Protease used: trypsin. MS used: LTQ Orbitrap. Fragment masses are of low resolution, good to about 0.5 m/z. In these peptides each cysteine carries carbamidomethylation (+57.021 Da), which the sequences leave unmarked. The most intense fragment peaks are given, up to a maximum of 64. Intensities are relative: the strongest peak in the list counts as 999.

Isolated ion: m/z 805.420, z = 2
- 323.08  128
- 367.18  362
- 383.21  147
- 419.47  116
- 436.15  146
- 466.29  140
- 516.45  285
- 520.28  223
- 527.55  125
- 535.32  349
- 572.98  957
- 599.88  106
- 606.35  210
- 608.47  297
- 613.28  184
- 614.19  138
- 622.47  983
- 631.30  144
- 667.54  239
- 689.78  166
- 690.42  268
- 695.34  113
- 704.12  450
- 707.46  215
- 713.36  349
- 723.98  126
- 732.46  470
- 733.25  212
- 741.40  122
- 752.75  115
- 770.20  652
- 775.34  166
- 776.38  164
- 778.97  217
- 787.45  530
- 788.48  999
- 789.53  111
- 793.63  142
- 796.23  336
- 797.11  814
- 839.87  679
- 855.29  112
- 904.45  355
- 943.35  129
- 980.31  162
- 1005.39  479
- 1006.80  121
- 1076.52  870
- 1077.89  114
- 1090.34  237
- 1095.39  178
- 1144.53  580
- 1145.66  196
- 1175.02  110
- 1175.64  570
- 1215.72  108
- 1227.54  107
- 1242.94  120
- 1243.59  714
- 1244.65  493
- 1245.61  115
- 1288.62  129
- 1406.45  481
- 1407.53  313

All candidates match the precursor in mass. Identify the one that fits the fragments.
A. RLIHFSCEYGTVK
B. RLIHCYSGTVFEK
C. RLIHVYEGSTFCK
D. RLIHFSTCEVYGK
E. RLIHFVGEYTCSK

RLIHFSTCEVYGK, labeled D.

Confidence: secure
Fragment ions: y3 367.18 | y4 466.29 | y8 943.35 | y9 1090.34 | y10 1227.54 | b3 383.21 | b4 520.28 | b5 667.54 | b7 855.29 | b9 1144.53 | b9^2+ 572.98 | b10 1243.59 | b10^2+ 622.47 | b11 1406.45 | b11^2+ 704.12 | b12^2+ 732.46 | precursor-H2O^2+ 796.23 | b9 13C 1145.66 | b10 13C 1244.65 | b11 13C 1407.53